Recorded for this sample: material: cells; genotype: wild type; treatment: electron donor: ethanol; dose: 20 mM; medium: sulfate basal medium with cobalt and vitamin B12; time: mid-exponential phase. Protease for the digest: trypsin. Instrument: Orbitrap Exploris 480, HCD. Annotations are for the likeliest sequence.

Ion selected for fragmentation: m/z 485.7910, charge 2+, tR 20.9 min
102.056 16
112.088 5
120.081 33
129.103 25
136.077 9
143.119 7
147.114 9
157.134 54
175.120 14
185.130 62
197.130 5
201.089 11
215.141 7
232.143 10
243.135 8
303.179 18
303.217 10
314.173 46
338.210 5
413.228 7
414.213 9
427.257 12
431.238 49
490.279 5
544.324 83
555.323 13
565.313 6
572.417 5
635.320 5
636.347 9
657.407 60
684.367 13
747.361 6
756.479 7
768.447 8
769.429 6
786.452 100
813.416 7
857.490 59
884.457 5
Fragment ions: [(175.12, "y(1) +R"), (232.14, "y(2) +G"), (303.18, "y(3) +A"), (431.24, "y(4) +Q"), (544.32, "y(5) +L"), (657.41, "y(6) +L"), (786.45, "y(7) +E"), (857.49, "y(8) +A"), (185.13, "b(2) +LA"), (314.17, "b(3) +E"), (427.26, "b(4) +L"), (413.23, "y(4)-H2O"), (414.21, "y(4)-NH3"), (768.45, "y(7)-H2O"), (769.43, "y(7)-NH3"), (157.13, "a(2)"), (201.09, "int AE"), (215.14, "int EL-CO"), (243.14, "int EL"), (102.06, "E immonium"), (112.09, "R-NH3 immonium")]
Assignment: LAELLQAGR (99%)
PTMs: none
Elemental formula: C42H75N13O13
Calculated mass: 969.5607 Da
Precursor error: +6.9 ppm
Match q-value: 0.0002
Source protein: Uncharacterized protein (C3Y92_08830, A0A4P6HJE2)
Location: 134-142
Measured neutral mass: 969.567 Da